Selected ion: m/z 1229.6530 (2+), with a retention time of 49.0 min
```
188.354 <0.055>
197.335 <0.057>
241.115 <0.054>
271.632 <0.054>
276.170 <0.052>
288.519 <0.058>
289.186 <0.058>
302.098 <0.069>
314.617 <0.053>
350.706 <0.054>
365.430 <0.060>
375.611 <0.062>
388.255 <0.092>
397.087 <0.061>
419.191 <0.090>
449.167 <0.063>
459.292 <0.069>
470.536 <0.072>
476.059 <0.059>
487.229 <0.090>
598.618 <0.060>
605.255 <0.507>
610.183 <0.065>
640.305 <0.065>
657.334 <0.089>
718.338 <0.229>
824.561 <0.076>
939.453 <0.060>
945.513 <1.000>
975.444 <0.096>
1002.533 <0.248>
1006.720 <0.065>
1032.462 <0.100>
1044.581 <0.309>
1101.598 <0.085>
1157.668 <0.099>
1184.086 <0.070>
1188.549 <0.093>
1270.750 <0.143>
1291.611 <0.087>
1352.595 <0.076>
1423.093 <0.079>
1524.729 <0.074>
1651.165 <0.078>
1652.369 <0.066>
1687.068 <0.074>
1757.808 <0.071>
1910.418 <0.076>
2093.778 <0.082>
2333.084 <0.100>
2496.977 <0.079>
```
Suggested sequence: (+57.02)-VFDGELQEGGVLIVPQNFAVAAK [0.75]
Peak identities:
| m/z | ion |
|---|---|
| 276.170 | a2 |
| 289.186 | y3 |
| 302.098 | int(DGE) |
| 388.255 | y4 |
| 419.191 | b3 |
| 449.167 | int(FDGE) |
| 459.292 | y5 |
| 487.229 | int(PQNF) |
| 605.255 | b5 |
| 657.334 | int(PQNFAV) |
| 718.338 | b6 |
| 945.513 | y9 |
| 975.444 | b8 |
| 1032.462 | b9 |
| 1044.581 | y10 |
| 1157.668 | y11 |
| 1188.549 | b11 |
| 1270.750 | y12 |

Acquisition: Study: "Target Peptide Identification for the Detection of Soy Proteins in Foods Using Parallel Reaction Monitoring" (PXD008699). Taxonomy: Glycine max. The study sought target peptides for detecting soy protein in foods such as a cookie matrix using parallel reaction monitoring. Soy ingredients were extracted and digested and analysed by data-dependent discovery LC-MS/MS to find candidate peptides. Conditions of this sample: material: seed (soy ingredient); extract: Tris-HCl urea DTT PVPP buffer, tryptic digest. Cleaved with trypsin. Instrument = Q Exactive; fragmentation = HCD.